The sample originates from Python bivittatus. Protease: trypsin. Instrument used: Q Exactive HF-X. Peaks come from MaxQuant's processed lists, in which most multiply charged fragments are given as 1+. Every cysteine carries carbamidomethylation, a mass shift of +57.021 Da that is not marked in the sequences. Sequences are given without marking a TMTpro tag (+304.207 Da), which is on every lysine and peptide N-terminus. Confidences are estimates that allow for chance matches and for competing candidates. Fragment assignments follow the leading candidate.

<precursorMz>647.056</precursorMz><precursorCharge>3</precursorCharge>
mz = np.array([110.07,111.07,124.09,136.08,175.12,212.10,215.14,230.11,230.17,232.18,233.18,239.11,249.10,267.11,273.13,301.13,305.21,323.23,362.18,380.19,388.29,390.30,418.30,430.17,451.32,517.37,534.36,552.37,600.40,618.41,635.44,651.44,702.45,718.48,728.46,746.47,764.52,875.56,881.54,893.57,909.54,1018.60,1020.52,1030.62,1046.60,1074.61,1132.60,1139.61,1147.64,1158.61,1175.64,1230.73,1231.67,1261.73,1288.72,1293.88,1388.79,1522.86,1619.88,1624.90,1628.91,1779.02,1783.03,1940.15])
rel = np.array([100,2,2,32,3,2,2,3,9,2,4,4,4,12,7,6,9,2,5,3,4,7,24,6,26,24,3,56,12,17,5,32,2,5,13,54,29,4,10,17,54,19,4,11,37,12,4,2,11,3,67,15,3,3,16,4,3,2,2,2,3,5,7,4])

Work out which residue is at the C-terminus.
Lysine [K].

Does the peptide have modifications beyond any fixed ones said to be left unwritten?
Modifications to report: none.

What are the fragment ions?
451.32 [y1], 552.37 [y2], 651.44 [y3], 764.52 [y4], 893.57 [y5], 1030.62 [y6], 418.30 [b1], 517.37 [b2], 618.41 [b3], 746.47 [b4], 909.54 [b5], 1046.60 [b6], 1175.64 [b7], 1288.72 [b8], 534.36 [y2-18], 875.56 [y5-18], 600.40 [b3-18], 728.46 [b4-18], 1158.61 [b7-17], 390.30 [a1], 718.48 [a4], 881.54 [a5], 1018.60 [a6], 1147.64 [a7], 212.10 [internal-TQ-18], 230.11 [internal-TQ], 239.11 [internal-HE-28], 249.10 [internal-HE-18], 267.11 [internal-HE], 273.13 [internal-YH-28], 301.13 [internal-YH], 362.18 [internal-HEL-18], 380.19 [internal-HEL], 430.17 [internal-YHE], 110.07 [Imm-H], 136.08 [Imm-Y], 305.21 [intact tag]

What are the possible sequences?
{"IVTQYHELVTK": "99%"}

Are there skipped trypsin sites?
The peptide contains none.

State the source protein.
MICOS complex subunit MIC60 (IMMT, A0A9F2RAL8), residues 358 to 368.

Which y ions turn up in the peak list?
y1, y2, y3, y4, y5 and y6.